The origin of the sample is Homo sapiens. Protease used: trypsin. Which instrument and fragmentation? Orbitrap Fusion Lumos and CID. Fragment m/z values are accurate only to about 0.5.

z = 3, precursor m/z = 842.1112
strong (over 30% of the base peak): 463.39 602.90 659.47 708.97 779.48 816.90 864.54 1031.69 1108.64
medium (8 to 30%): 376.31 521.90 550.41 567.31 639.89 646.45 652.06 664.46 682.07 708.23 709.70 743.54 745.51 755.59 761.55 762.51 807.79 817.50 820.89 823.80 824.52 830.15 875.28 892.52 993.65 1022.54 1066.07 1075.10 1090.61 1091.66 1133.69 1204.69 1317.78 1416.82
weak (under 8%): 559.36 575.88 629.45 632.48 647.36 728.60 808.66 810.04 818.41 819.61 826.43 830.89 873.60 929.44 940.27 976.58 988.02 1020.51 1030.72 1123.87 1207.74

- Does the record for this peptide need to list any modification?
  The answer is yes: a TMT 6/10/11-plex tag on the N-terminus, carbamidomethylation on C7 and a TMT 6/10/11-plex tag on K19.

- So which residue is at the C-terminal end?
  K = lysine.

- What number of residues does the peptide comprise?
  The peptide has 19 residues.

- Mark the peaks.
  376.31 (y(1)), 463.39 (y(2)), 550.41 (y(3)), 664.46 (y(4)), 779.48 (y(5)), 892.52 (y(6)), 993.65 (y(7)), 1108.64 (y(8)), 1207.74 (y(9)), 940.27 (y(15)++), 559.36 (b(3)), 646.45 (b(4)), 745.51 (b(5)), 1020.51 (b(7)), 1133.69 (b(8)), 567.31 (b(8)++), 1204.69 (b(9)), 602.90 (b(9)++), 1317.78 (b(10)), 659.47 (b(10)++), 1416.82 (b(11)), 708.97 (b(11)++), 816.90 (b(13)++), 873.60 (b(14)++), 988.02 (b(16)++), 1031.69 (b(17)++), 761.55 (y(5)-H2O), 762.51 (y(5)-NH3), 976.58 (y(7)-NH3), 1090.61 (y(8)-H2O), 652.06 (y(10)-H2O++), 864.54 (b(14)-H2O++), 1022.54 (b(17)-H2O++), 1066.07 (b(18)-H2O++), 647.36 (b(4) M+1), 1091.66 (y(8)-H2O M+1)

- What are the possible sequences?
  (+229.16)-EISSVDC(+57.02)IALVDTIDNSSK(+229.16)
Match probability: 99%
Other possibilities: none

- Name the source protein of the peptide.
  DNA polymerase kappa (POLK, Q9UBT6), residues 694 to 712.

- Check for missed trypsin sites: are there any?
  None present.